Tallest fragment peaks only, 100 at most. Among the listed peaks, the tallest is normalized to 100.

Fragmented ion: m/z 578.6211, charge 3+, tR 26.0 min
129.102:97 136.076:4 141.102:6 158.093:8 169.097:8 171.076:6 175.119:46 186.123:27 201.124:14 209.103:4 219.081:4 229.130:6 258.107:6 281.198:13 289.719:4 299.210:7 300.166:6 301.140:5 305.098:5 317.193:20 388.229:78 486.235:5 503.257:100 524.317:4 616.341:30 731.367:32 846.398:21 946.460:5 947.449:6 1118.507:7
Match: GKLKDMNTDDLDAAAR, 0.50 or GKLKDMNTDDIDAAAR, 0.50
Neutral mass: 1732.841 Da
Interpreted peaks (best match): 141.102: b3-H2O²⁺, 158.093: y1-NH3, 169.097: b2-NH3, 175.119: y1, 186.123: b2, 229.130: y2-NH3, 258.107: int. DAA, 281.198: b3-H2O, 299.210: b3, 300.166: y3-NH3, 317.193: y3, 388.229: y4, 486.235: y5-NH3, 503.257: y5, 524.317: b5-H2O, 616.341: y6, 731.367: y7, 846.398: y8, 947.449: y9, 1118.507: b10

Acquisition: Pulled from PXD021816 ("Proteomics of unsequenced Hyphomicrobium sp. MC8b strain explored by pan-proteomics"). The sample is from Hyphomicrobium sp. MC8b. Sample conditions: strain: MC8b; material: cells; medium: mineral minimal medium; time: exponential phase; genome: PRJEB40967. Protease for the digest: trypsin. MS used: Q Exactive HF.